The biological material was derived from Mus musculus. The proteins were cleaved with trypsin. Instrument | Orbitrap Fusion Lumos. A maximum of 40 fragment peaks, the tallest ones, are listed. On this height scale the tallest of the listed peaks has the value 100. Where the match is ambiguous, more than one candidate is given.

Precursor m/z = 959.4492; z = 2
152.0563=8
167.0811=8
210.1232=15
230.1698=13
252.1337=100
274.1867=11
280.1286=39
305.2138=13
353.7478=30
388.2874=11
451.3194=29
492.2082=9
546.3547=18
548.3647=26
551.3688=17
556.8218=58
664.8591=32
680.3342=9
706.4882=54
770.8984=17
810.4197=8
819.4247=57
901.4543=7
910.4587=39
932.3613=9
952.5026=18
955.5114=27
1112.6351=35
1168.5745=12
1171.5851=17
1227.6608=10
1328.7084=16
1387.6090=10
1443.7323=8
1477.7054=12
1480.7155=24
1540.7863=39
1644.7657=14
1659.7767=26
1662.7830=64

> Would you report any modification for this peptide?
Yes, this peptide carries acetylation on the N-terminus, phosphorylation on S2 and a TMTpro tag on K14.

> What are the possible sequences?
[+42.0106]-AS[+79.9663]PPDTDGFSDVRK[+304.2071]
Certainty: near certain

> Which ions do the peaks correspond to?
280.1286 b(3)-H3PO4 | 305.2138 cleaved tag | 451.3194 y(1) | 492.2082 b(5)-H3PO4 | 556.8218 y(7)^2+ | 664.8591 y(9)^2+ | 706.4882 y(3) | 770.8984 y(11)^2+ | 810.4197 y(12)-H2O^2+ | 819.4247 y(12)^2+ | 910.4587 precursor-H3PO4^2+ | 1112.6351 y(7) | 1227.6608 y(8) | 1328.7084 y(9) | 1443.7323 y(10) | 1540.7863 y(11)